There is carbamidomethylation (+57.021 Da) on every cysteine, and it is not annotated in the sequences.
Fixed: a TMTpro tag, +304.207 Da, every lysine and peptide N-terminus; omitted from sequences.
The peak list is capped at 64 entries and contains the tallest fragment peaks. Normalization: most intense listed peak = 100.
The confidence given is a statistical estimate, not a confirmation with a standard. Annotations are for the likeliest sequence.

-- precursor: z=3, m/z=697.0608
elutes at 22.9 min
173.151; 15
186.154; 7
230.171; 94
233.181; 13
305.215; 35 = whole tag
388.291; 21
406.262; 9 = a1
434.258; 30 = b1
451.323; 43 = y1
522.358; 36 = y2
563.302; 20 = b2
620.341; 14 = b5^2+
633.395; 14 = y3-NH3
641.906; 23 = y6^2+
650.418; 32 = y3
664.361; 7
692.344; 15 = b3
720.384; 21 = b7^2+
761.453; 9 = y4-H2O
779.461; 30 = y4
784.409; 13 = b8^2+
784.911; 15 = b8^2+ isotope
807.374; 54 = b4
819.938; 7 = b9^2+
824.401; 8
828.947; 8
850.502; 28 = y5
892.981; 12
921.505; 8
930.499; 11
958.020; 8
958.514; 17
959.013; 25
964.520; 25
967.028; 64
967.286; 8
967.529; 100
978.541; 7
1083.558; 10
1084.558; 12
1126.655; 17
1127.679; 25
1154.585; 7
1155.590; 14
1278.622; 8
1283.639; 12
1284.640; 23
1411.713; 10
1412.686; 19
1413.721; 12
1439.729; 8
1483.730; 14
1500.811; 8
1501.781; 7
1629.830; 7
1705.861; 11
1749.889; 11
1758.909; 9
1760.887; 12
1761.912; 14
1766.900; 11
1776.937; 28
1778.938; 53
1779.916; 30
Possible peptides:
1) EEEDKAEQAK, very high, 99%
Matched intensity: 35%
Cleavages seen: 9 of 9
Taxon: Mus musculus
Measured neutral mass: 2088.161 Da

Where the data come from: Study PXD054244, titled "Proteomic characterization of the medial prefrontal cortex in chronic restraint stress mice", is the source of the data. Taxon: Mus musculus. Sample details: material: medial prefrontal cortex. Proteolysis: trypsin. Analysis was carried out on Orbitrap Fusion Lumos.